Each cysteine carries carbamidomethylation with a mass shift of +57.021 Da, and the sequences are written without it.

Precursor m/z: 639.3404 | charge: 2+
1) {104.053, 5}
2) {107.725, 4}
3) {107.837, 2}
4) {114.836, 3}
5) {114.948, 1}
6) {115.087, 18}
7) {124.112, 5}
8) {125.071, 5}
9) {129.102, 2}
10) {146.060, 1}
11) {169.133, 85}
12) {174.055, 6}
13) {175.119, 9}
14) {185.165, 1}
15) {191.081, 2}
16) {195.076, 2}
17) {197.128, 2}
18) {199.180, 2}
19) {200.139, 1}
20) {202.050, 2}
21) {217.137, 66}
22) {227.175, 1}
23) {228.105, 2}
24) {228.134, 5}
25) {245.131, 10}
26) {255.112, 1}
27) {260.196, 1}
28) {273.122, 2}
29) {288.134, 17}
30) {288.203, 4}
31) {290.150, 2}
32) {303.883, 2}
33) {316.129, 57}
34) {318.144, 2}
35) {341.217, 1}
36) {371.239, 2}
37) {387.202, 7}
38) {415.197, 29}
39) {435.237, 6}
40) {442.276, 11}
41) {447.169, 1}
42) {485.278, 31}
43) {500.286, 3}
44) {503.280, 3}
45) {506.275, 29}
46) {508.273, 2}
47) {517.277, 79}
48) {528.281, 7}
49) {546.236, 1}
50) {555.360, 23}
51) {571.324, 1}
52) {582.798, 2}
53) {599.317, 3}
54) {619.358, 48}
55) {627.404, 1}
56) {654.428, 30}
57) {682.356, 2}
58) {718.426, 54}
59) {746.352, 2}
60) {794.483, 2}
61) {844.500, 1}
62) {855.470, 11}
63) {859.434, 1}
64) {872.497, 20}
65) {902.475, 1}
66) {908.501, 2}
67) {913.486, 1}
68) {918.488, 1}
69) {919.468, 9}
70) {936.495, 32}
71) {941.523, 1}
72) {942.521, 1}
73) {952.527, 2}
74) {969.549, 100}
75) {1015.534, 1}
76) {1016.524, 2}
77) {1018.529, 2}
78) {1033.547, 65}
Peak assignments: 175.119 [y(1) +R], 288.203 [y(2) +I], 435.237 [y(3) +M(ox)], 506.275 [y(4) +A], 619.358 [y(5) +L], 718.426 [y(6) +V], 936.495 [y(7) +W(diox)], 1033.547 [y(8) +P], 517.277 [y(8)++], 582.798 [y(9)++ +M], 245.131 [b(2) +LM], 371.239 [y(3)-CH4SO], 442.276 [y(4)-CH4SO], 555.360 [y(5)-CH4SO], 654.428 [y(6)-CH4SO], 872.497 [y(7)-CH4SO], 919.468 [y(7)-NH3], 969.549 [y(8)-CH4SO], 1016.524 [y(8)-NH3], 485.278 [y(8)-CH4SO++], 217.137 [a(2)], 288.134 [PW(diox)-CO internal], 290.150 [W(diox)V-CO internal], 316.129 [PW(diox) internal], 318.144 [W(diox)V internal], 415.197 [PW(diox)V internal], 447.169 [MPW(diox) internal], 528.281 [PW(diox)VL internal], 546.236 [MPW(diox)V internal], 599.317 [PW(diox)VLA internal], 746.352 [PW(diox)VLAM(ox) internal], 104.053 [immonium M]
Best hit: LMPW(diox)VLAM(ox)IR - very likely, 90%
Modifications: dioxidation on W4 and oxidation on M8; Formula: C58H96N14O14S2; Precursor error: -0.7 ppm; Share of listed intensity explained: 79%; Bonds covered: 9 of 9; Organism: Homo sapiens; Neutral mass: 1276.666 Da

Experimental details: Species: Homo sapiens. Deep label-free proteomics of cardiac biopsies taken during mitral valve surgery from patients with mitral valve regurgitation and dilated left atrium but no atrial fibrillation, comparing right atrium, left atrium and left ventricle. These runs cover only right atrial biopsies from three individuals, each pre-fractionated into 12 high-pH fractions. Recorded for this sample: material: right atrium biopsy; clinical group: mitral valve regurgitation; fraction: 8. Protease used: trypsin. Instrument: Q Exactive, HCD.